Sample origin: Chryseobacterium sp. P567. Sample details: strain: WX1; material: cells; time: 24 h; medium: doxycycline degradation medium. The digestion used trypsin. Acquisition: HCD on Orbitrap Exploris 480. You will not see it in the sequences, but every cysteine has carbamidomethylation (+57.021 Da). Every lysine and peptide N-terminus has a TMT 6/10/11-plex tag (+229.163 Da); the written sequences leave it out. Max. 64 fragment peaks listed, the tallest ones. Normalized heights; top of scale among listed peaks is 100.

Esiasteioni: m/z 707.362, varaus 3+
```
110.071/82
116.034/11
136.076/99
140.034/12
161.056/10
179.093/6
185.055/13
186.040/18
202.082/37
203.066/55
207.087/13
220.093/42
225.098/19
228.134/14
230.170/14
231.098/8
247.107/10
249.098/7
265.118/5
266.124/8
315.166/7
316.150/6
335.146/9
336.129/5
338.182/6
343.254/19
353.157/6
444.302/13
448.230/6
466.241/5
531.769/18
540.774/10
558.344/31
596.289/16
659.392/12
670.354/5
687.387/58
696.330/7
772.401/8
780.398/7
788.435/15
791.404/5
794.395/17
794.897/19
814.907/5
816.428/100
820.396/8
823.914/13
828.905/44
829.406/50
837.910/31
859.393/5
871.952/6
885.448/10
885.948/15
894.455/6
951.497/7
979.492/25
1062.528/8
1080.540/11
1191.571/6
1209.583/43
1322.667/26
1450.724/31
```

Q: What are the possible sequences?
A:
1. LTNEEYTEIQHSIINS: 99%

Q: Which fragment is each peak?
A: 816.428 [b5] | 136.076 [immonium Y] | 110.071 [immonium H] | 687.387 [b4] | 203.066 [y2-NH3] | 829.406 [b12-NH3²⁺] | 828.905 [b12-H2O²⁺] | 1209.583 [b8] | 220.093 [y2] | 202.082 [y2-H2O] | 1450.724 [b10] | 558.344 [b3] | 837.910 [b12²⁺] | 1322.667 [b9] | 979.492 [b6] | 225.098 [internal HS] | 343.254 [b1] | 794.897 [b11²⁺ isotope] | 794.395 [b11²⁺] | 788.435 [a5] | 885.948 [b13-NH3²⁺] | 228.134 [internal IN] | 230.170 [cleaved tag] | 444.302 [b2] | 207.087 [internal HS-H2O] | 659.392 [a4] | 1080.540 [b7] | 885.448 [b13-H2O²⁺] | 247.107 [internal YT-H2O] | 335.146 [internal QHS-H2O] | 1062.528 [b7-H2O] | 266.124 [internal QH] | 231.098 [internal TE] | 951.497 [a6] | 780.398 [y7-H2O] | 315.166 [y3-H2O] | 316.150 [y3-NH3] | 338.182 [internal HSI] | 353.157 [internal QHS] | 1191.571 [b8-H2O] | 894.455 [b13²⁺] | 466.241 [internal IQHS] | 670.354 [y6] | 265.118 [internal YT]

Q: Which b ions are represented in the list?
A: b1, b2, b3, b4, b5, b6, b7, b8, b9, b10, b11, b12 and b13.

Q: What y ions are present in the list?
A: y2 and y6.

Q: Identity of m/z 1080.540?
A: The signal at m/z 1080.540 corresponds to b7, namely the first 7 residues (LTNEEYT), charge 1+.